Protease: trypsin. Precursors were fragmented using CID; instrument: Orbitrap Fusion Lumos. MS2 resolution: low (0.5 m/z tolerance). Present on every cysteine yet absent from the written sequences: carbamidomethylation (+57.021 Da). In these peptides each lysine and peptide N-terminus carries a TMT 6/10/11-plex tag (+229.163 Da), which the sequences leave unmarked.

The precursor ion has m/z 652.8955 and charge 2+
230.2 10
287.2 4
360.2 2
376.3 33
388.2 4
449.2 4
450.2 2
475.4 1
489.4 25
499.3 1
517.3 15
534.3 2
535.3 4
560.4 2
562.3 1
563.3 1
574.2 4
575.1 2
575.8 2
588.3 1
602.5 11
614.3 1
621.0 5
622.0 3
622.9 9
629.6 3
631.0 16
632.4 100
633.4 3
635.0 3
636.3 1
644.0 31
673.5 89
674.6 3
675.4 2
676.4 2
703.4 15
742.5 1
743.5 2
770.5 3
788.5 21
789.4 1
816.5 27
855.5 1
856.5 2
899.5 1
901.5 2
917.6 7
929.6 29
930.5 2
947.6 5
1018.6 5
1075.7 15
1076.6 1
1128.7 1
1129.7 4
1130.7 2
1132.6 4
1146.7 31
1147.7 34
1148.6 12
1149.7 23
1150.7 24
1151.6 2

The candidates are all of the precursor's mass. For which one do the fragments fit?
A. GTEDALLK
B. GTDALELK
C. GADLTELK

GTEDALLK, option A. b and y ions that find a matching peak: 14 for A, 9 for B and 8 for C.

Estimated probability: 99%
Assignments: 287.2 = b1; 360.2 = a2; 376.3 = y1; 388.2 = b2; 489.4 = y2; 517.3 = b3; 602.5 = y3; 632.4 = b4; 633.4 = b4 M+1; 644.0 = p-H2O++; 673.5 = y4; 674.6 = y4 M+1; 703.4 = b5; 770.5 = y5-H2O; 788.5 = y5; 789.4 = y5 M+1; 816.5 = b6; 901.5 = a7; 917.6 = y6; 929.6 = b7; 930.5 = b7 M+1; 1018.6 = y7